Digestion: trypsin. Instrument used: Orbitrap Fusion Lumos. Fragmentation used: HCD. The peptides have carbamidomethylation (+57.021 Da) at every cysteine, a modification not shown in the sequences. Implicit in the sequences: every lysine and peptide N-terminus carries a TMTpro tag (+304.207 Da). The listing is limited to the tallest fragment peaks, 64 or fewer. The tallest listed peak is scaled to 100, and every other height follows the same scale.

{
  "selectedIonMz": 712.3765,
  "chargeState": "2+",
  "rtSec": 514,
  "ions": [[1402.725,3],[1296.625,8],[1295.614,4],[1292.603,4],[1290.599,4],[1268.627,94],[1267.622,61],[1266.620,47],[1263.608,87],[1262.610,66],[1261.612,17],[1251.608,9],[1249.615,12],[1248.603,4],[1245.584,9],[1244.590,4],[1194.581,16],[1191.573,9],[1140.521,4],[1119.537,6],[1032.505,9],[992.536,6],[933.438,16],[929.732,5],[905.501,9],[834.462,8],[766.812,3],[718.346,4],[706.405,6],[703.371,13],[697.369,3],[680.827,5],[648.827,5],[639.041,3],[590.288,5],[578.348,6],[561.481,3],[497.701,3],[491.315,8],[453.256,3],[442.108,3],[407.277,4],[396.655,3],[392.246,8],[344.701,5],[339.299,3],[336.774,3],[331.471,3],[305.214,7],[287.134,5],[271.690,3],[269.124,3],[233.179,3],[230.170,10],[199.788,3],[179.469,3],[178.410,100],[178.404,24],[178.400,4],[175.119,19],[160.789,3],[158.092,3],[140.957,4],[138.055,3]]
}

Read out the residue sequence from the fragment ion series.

In neutral form, the 2+ precursor at m/z 712.3765 has a mass of 1422.738 Da.

y ladder from the C-terminus, baseline water + proton = 19.018:
y1 175.119: +156.101 = R
y? 590.288: +415.169 = a gap, left open
y? 718.346: +128.058 = Q
y? 933.438: +215.092 = possibly N + T, or Q + S
y? 1032.505: +99.067 = V
Spacing between the final y ion and MH+: 391.24 = S with the terminal +304.21

b ions, from the N-terminus, starting at a proton (1.007):
b1 392.246: +391.239 = S with the terminal +304.21
b2 491.315: +99.069 = V
b3 578.348: +87.033 = S
b4 706.405: +128.057 = Q
b5 834.462: +128.057 = Q
b6 905.501: +71.039 = A
b7 992.536: +87.035 = S
Subtracting water and the last b ion from MH+: 413.20 = a gap, left open

b 992.536 plus y 175.119 differs from the neutral mass plus two protons by 257.10 = possibly A + W, or C(+57.02) + P, or E + Q

Combined: SVSQQAS<257.10>R. These steps give only the mass of each gap.

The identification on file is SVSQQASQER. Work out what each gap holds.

QE accounts for the 257.10 gap (calc. 257.101).
The whole peptide comes to 1422.739 Da, against 1422.738 measured.

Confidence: 99%
Peak assignments:
m/z 175.12: y1+
m/z 590.29: y5+
m/z 718.35: y6+
m/z 933.44: y8+
m/z 1032.51: y9+
m/z 392.25: b1+
m/z 491.32: b2+
m/z 578.35: b3+
m/z 706.41: b4+
m/z 834.46: b5+
m/z 905.50: b6+
m/z 992.54: b7+
m/z 158.09: y1-NH3+
m/z 287.13: y2-NH3+
m/z 703.37: precursor-H2O++
m/z 305.21: cleaved tag